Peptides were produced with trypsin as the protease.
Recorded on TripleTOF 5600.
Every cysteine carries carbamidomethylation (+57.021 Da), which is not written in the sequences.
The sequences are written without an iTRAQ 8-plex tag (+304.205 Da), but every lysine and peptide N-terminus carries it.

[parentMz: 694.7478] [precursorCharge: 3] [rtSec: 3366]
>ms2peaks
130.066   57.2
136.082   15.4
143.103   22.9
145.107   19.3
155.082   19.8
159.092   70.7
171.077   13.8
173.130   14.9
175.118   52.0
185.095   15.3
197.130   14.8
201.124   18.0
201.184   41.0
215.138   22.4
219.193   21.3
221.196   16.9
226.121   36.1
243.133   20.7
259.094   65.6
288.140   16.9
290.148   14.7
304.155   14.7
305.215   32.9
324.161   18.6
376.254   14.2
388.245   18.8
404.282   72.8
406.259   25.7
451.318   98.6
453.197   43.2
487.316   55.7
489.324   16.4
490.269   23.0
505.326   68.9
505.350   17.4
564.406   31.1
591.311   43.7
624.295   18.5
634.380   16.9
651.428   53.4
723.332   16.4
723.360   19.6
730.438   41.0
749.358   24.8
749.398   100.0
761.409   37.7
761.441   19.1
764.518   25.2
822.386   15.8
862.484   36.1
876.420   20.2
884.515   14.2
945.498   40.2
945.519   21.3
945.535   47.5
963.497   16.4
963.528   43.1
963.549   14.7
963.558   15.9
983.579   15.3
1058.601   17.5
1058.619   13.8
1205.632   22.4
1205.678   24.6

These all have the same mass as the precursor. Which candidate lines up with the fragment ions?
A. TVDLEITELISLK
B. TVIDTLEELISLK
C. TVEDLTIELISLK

C
Matched b and y ions by option: 8 for A, 7 for B and 10 for C.

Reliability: almost certain, 99%
Fragment annotation: 305.215 tag ion, 406.259 b1, 451.318 y1, 487.316 b2-H2O, 505.326 b2, 564.406 y2, 634.380 b3, 651.428 y3, 749.398 b4, 764.518 y4, 862.484 b5, 945.519 b6-H2O, 963.528 b6, 1058.601 b7-H2O